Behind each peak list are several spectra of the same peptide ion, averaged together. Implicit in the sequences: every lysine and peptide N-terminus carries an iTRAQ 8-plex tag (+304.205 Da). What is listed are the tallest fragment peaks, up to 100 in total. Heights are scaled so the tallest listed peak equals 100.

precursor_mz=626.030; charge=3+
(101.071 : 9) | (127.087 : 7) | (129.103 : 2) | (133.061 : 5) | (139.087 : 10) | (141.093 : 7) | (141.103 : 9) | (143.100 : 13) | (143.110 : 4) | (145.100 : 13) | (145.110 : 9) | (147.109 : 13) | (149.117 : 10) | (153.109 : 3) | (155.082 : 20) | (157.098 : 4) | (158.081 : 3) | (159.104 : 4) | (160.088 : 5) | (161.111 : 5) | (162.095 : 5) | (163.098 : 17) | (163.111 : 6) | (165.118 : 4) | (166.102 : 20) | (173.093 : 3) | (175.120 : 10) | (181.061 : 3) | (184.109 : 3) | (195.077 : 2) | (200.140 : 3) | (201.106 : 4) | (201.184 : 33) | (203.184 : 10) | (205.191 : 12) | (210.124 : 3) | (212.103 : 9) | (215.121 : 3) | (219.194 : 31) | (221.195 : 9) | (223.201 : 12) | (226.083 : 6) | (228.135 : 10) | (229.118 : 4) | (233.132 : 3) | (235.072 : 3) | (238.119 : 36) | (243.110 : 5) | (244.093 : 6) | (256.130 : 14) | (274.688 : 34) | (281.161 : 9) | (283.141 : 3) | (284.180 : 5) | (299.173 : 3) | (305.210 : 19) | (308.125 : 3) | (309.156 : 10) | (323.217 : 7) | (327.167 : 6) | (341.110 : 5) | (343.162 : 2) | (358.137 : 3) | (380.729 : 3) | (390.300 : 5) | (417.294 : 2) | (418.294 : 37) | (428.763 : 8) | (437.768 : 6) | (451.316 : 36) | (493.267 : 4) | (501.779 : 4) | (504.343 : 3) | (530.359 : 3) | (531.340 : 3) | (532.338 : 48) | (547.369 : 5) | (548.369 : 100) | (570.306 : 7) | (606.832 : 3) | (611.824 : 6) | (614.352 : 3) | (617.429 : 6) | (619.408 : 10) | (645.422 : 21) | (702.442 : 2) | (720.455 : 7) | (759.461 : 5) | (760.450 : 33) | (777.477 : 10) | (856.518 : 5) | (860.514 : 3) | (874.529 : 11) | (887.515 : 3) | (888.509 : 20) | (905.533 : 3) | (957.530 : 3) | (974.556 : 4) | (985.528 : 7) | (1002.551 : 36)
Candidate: LNIDQNPGTAPK (99%)
Modifications: only the fixed ones
Formula: C68[13C]14H138N22[15N]2O25
Calculated monoisotopic mass: 1875.0675 Da
Bond coverage: 11 of 11
Organism: Escherichia coli
Stretches of unproven order: none
Fragment ions: 101.07 (imm. Q), 127.09 (internal PG-CO), 145.10 (internal TA-CO), 155.08 (internal PG), 173.09 (internal TA), 184.11 (internal NP-CO), 200.14 (internal NI-CO), 212.10 (internal NP), 228.14 (internal NI), 229.12 (internal ID), 238.12 (internal PGT-H2O), 243.11 (internal QN), 244.09 (internal DQ), 256.13 (internal PGT), 274.69 (y2^2), 305.21 (intact tag), 327.17 (internal PGTA), 343.16 (internal NID), 358.14 (internal DQN), 380.73 (y5-NH3^2), 390.30 (a1), 418.29 (b1), 428.76 (y6-H2O^2), 437.77 (y6^2), 451.32 (y1), 504.34 (a2), 530.36 (y2-H2O), 531.34 (y2-NH3), 532.34 (b2), 548.37 (y2), 617.43 (a3), 619.41 (y3), 645.42 (b3), 702.44 (y4-H2O), 720.46 (y4), 759.46 (y5-H2O), 760.45 (b4), 777.48 (y5), 856.52 (y6-H2O), 860.51 (a5), 874.53 (y6), 888.51 (b5), 974.56 (a6), 985.53 (b6-NH3), 1002.55 (b6)

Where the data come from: Organism(s): Escherichia coli. Which fragmentation method? HCD.